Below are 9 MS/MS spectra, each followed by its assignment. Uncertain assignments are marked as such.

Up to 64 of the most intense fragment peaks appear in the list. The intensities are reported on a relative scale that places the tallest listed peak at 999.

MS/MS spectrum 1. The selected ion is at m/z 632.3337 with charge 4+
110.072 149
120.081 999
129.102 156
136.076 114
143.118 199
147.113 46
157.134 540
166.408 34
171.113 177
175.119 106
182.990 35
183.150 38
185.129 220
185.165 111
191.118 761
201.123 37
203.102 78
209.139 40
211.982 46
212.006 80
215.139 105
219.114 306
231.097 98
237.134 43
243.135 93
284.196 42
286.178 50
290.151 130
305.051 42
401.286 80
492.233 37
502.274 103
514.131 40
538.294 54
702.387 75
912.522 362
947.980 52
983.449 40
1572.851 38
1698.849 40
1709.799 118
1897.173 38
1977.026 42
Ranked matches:
1. AFAVIEPAEKQEHYPLSLAQQR picked at isotope +1 [strong]
Matched intensity: 77%; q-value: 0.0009; Precursor neutral mass: 2525.306 Da (M+1 peak)
Explained peaks: [(175.119, "y1"), (502.274, "y4"), (702.387, "y6"), (912.522, "y8"), (538.294, "y9(2+)"), (947.980, "y16(2+)"), (219.114, "b2"), (290.151, "b3"), (191.118, "a2"), (143.118, "AV-CO internal"), (157.134, "LA-CO internal"), (171.113, "AV internal"), (185.129, "LA internal"), (201.123, "LS internal"), (215.139, "IE-CO internal"), (243.135, "IE internal"), (284.196, "AVI internal"), (110.072, "immonium H"), (120.081, "immonium F"), (136.076, "immonium Y")]

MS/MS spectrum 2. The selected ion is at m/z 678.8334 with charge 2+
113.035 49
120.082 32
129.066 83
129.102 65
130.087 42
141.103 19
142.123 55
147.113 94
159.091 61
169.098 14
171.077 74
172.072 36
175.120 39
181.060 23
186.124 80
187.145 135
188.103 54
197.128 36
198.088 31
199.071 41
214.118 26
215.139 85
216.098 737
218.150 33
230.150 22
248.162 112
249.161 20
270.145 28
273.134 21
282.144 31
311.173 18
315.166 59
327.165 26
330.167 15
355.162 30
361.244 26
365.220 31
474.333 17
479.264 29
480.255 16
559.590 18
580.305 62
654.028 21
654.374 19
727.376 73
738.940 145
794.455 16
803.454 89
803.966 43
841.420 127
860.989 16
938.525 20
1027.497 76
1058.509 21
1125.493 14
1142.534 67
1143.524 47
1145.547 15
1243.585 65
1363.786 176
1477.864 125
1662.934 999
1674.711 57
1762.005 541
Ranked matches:
1. ITN[+0.9840]WNFTNFAK [very strong]
Matched intensity: 22%; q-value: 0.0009; Precursor neutral mass: 1355.652 Da
Explained peaks: [(147.113, "y1"), (218.150, "y2"), (365.220, "y3"), (479.264, "y4"), (580.305, "y5"), (727.376, "y6"), (841.420, "y7"), (1027.497, "y8"), (1142.534, "y9"), (1243.585, "y10"), (215.139, "b2"), (330.167, "b3"), (129.102, "y1-H2O"), (130.087, "y1-NH3"), (282.144, "y5-NH3(2+)"), (1125.493, "y9-NH3"), (197.128, "b2-H2O"), (187.145, "a2"), (120.082, "immonium F"), (159.091, "immonium W")]

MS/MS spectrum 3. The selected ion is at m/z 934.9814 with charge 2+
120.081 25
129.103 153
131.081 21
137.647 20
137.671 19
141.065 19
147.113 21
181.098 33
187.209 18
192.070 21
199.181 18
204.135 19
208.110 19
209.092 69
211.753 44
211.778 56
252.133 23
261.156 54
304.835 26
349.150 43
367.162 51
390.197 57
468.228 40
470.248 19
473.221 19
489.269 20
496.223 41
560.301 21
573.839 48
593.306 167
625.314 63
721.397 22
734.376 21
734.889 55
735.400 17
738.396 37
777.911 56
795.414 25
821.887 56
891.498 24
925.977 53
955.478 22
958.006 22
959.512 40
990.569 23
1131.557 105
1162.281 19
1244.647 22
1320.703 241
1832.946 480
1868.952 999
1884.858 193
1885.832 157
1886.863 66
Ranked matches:
1. LISC[+71.0371]HLGN[+0.9840]GASIAAVEGGK [strong]
Precursor neutral mass: 1867.948 Da
Explained peaks: [(147.113, "y1"), (204.135, "y2"), (261.156, "y3"), (390.197, "y4"), (489.269, "y5"), (560.301, "y6"), (959.512, "y11"), (1131.557, "y13"), (1244.647, "y14"), (821.887, "y17(2+)"), (625.314, "b5"), (738.396, "b6"), (795.414, "b7"), (129.103, "y1-H2O"), (470.248, "b4-H2O"), (199.181, "a2"), (925.977, "precursor-H2O(2+)"), (1868.952, "precursor")]

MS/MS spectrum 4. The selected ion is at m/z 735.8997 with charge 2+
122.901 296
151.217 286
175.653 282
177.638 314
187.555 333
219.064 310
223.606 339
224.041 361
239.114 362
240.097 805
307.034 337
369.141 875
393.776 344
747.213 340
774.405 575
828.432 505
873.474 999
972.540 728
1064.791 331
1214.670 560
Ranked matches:
1. QQEIVVQGAVE[+14.0157]TR [very weak]
Precursor neutral mass: 1469.785 Da
Explained peaks: [(774.405, "y7"), (873.474, "y8"), (972.540, "y9"), (1214.670, "y11"), (239.114, "b2-H2O"), (240.097, "b2-NH3"), (369.141, "b3-NH3")]

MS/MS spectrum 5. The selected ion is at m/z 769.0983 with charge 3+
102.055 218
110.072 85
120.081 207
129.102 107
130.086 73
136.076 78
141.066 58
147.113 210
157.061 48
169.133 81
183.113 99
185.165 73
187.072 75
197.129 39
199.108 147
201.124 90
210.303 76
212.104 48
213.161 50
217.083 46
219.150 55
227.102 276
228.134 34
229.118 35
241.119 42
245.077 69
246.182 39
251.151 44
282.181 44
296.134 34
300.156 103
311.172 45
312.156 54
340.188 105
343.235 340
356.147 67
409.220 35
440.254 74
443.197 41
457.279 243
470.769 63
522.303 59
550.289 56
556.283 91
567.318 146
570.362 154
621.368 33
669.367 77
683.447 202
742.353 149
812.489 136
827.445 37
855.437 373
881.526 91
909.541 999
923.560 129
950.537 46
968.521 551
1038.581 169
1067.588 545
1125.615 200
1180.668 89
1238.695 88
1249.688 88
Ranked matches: unidentified
Precursor neutral mass: 2304.273 Da

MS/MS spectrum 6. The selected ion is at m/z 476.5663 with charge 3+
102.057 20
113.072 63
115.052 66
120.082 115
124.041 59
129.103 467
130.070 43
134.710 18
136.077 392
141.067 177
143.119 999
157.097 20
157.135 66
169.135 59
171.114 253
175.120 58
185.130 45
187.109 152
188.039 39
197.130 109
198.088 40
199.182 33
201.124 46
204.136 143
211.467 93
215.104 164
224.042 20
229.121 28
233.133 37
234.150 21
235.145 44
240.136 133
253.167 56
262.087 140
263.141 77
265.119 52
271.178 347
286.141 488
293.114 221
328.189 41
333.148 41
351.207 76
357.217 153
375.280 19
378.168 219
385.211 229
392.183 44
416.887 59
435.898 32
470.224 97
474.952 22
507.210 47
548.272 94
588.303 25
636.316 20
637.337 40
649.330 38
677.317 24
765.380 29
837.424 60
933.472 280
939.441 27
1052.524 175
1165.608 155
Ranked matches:
1. GGM[+15.9949]ILC[+71.0371]REEFGK picked at isotope +1 [strong]
Precursor neutral mass: 1426.677 Da (M+1 peak)
Explained peaks: [(204.136, "y2"), (351.207, "y3"), (939.441, "y7"), (470.224, "y7(2+)"), (1052.524, "y8"), (1165.608, "y9"), (115.052, "b2"), (262.087, "b3"), (129.103, "y1-H2O"), (187.109, "y2-NH3"), (198.088, "b3-CH4SO"), (102.057, "immonium E"), (120.082, "immonium F")]

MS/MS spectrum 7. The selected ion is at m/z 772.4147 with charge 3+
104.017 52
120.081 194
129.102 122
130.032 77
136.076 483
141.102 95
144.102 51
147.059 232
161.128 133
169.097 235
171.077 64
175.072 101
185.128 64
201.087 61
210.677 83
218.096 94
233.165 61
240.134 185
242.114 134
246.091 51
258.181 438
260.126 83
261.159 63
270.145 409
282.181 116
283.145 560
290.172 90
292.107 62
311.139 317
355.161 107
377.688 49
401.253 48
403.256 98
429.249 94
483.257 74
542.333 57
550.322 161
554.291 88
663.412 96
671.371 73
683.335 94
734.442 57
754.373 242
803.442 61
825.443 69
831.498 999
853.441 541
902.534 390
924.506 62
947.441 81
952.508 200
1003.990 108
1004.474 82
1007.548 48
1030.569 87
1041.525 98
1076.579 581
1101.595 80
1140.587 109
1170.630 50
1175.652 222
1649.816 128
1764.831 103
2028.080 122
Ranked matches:
1. SSIPAADKAEAVVC[+71.0371]APALFLE[+14.0157]K [very weak]
Precursor neutral mass: 2314.222 Da
Explained peaks: [(290.172, "y2"), (403.256, "y3"), (550.322, "y4"), (663.412, "y5"), (734.442, "y6"), (831.498, "y7"), (902.534, "y8"), (1076.579, "y9"), (1175.652, "y10"), (2028.080, "y19"), (175.072, "b2"), (1041.525, "b11"), (1140.587, "b12"), (129.102, "y1-H2O"), (270.145, "b3-H2O"), (240.134, "PAA internal"), (282.181, "IPA internal"), (355.161, "PAAD internal"), (429.249, "PALF internal"), (483.257, "PAADK internal"), (542.333, "PALFL internal"), (554.291, "PAADKA internal"), (120.081, "immonium F")]

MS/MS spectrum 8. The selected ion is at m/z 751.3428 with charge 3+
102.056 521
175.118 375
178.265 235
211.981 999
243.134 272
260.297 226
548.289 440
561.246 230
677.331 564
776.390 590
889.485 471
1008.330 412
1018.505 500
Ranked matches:
1. C[+71.0371]DMVDDEELLELVEME[+14.0157]VR [very weak]
Precursor neutral mass: 2251.007 Da
Explained peaks: [(175.118, "y1"), (548.289, "y4"), (677.331, "y5"), (776.390, "y6"), (889.485, "y7"), (1018.505, "y8"), (1008.330, "b8"), (243.134, "EL internal"), (102.056, "immonium E")]

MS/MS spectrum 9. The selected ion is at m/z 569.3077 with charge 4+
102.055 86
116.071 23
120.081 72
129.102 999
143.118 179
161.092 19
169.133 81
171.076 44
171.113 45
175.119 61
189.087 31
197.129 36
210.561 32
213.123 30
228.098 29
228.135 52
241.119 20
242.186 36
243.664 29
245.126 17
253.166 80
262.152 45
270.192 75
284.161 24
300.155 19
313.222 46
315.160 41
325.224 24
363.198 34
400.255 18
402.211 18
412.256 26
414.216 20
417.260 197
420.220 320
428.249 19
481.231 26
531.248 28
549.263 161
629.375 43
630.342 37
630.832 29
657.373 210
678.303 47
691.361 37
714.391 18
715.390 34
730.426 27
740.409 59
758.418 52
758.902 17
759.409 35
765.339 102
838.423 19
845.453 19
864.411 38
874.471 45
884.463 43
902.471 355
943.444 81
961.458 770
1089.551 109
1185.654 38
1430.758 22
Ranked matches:
1. IRFPE[+14.0157]TSGIGIKPVSEEGTSR [strong]
Matched intensity: 73%; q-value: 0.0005; Precursor neutral mass: 2273.202 Da
Explained peaks: [(175.119, "y1"), (262.152, "y2"), (363.198, "y3"), (420.220, "y4"), (549.263, "y5"), (678.303, "y6"), (765.339, "y7"), (864.411, "y8"), (961.458, "y9"), (481.231, "y9(2+)"), (1089.551, "y10"), (630.342, "y12(2+)"), (715.390, "y14(2+)"), (758.902, "y15(2+)"), (270.192, "b2"), (417.260, "b3"), (657.373, "b5"), (758.418, "b6"), (845.453, "b7"), (902.471, "b8"), (1185.654, "b11"), (245.126, "y2-NH3"), (402.211, "y4-H2O"), (531.248, "y5-H2O"), (943.444, "y9-H2O"), (253.166, "b2-NH3"), (740.409, "b6-H2O"), (884.463, "b8-H2O"), (629.375, "a5"), (730.426, "a6"), (143.118, "GI-CO internal"), (161.092, "TS-CO internal"), (169.133, "PV-CO internal"), (171.076, "TS-H2O internal"), (171.113, "GI internal"), (189.087, "TS internal"), (197.129, "PV internal"), (213.123, "PE[+14.0157]-CO internal"), (228.135, "GIG internal"), (241.119, "PE[+14.0157] internal"), (242.186, "IK internal"), (284.161, "PVS internal"), (325.224, "KPV internal"), (412.256, "KPVS internal"), (102.055, "immonium E"), (120.081, "immonium F")]

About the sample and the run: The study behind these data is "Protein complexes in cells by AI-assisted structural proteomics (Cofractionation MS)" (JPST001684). Sample: Bacillus subtilis subsp. subtilis str. 168. Protein digestion was performed with trypsin. The instrument in this experiment was Q Exactive.